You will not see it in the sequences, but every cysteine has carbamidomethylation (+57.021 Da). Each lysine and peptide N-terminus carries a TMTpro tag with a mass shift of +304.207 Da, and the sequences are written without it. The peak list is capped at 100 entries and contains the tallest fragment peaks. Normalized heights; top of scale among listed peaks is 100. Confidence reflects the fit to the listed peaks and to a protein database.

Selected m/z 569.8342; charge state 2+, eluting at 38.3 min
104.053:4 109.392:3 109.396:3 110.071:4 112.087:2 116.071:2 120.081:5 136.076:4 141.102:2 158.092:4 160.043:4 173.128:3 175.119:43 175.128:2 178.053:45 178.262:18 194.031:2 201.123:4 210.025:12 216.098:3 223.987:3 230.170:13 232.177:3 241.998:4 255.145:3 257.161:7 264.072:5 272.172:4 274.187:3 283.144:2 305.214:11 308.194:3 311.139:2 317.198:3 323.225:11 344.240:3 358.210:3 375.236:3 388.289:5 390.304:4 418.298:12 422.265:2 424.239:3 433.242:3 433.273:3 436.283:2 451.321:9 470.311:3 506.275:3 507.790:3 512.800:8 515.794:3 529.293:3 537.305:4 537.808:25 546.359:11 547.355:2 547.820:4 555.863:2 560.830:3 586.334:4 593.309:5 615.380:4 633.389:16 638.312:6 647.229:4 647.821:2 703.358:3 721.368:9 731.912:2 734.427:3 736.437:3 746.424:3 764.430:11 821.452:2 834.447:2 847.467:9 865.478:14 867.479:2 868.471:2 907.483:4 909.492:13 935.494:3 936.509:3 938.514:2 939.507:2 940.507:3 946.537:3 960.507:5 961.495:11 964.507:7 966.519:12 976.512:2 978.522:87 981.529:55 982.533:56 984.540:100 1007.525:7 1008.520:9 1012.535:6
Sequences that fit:
  LQSMTVR - 99%
Formula: C42[13C]7H88N12[15N]2O14S | Calculated mass: 1137.6501 Da | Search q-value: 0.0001 | Precursor neutral mass: 1137.654 Da | Residues whose order the peaks leave open: none
Marked peaks: y1 = 175.119; b3 = 633.389; b5 = 865.478; b1 = 418.298; b2 = 546.359; tag ion = 305.214; b4 = 764.430; b5-H2O = 847.467; y6 = 721.368; y2-NH3 = 257.161; y5 = 593.309; y1-NH3 = 158.092; a1 = 390.304; b3-H2O = 615.380; Imm-M = 104.053; a4 = 736.437; y2 = 274.187; y3-NH3 = 358.210; y4 = 506.275; y6-H2O = 703.358; b6-H2O = 946.537; precursor-H2O++ = 560.830; y3 = 375.236; b4-H2O = 746.424; Imm-R-NH3 = 112.087

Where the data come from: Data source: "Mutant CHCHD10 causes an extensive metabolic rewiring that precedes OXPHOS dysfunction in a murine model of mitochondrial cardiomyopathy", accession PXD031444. The sample derives from Mus musculus. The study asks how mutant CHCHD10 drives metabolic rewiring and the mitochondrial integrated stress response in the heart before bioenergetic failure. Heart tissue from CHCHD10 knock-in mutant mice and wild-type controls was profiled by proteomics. Sample conditions: material: heart. Proteolytic enzyme: trypsin. The instrument in this experiment was Orbitrap Fusion Lumos; ions were fragmented by HCD.